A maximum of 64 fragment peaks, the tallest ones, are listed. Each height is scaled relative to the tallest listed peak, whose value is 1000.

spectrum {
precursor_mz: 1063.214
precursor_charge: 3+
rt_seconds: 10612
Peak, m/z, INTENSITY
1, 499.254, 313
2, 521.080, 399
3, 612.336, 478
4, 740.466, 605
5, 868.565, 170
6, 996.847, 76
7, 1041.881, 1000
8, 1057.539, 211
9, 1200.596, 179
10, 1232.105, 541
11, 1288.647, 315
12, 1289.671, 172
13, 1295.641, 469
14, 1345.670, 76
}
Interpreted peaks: y6 (740.466) | y7 (868.565) | y22++ (1232.105) | y23++ (1288.647) | b6 (499.254) | b7 (612.336) | precursor-CH4SO+++ (1041.881) | precursor-NH3+++ (1057.539)
Best candidate: AGDIAALIGM(+15.99)KDVTTGDTLC(+57.02)NADKPIILER
How sure: 60%
Other possibilities: -
Measured neutral mass: 3186.620 Da

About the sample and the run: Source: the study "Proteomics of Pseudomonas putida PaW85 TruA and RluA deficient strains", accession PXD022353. Source species: Pseudomonas putida KT2440. Sample details: strain: PaW85 (KT2440 isogenic); material: whole cells; genotype: truA deletion; medium: M9 glucose + casamino acids; time: mid-log phase. enzyme=trypsin. Acquisition was done on LTQ Orbitrap XL.